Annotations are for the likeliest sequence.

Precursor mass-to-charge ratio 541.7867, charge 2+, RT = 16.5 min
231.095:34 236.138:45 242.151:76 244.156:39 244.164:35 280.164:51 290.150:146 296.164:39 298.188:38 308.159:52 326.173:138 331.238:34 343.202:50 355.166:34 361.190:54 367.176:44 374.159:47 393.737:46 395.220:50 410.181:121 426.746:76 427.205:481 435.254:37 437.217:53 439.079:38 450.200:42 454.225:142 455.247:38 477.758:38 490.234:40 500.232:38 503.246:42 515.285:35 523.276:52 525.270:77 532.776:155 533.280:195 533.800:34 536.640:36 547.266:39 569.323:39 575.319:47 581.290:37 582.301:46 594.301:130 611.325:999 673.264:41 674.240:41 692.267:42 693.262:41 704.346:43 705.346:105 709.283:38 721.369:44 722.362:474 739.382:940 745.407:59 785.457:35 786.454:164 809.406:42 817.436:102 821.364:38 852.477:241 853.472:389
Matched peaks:
y_2 +DR 290.150
y_3 +H 427.205
y_5 +AL 611.325
y_6 +Q 739.382
y_7 +L 852.477
y_7^2 426.746
b_2 +ET 231.095
y_3-NH3 410.181
y_5-NH3 594.301
y_6-H2O 721.369
y_6-NH3 722.362
y_6-H2O^2 361.190
b_3-H2O 326.173
b_4-H2O 454.225
b_5-H2O 525.270
prec-H2O^2 532.776
prec-NH3^2 533.280
int LQ 242.151
int ALHD 437.217
Top hit: ETLQALHDR 98%
PTMs: none | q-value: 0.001 | Taxon: Homo sapiens | Measured neutral mass: 1081.559 Da | Order not shown by the fragments: E1-T2, A5-L6, D8-R9

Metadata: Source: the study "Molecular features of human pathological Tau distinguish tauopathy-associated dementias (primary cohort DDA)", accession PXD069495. This one is from Homo sapiens. Protease used: trypsin. What were the spectra measured on? timsTOF Pro.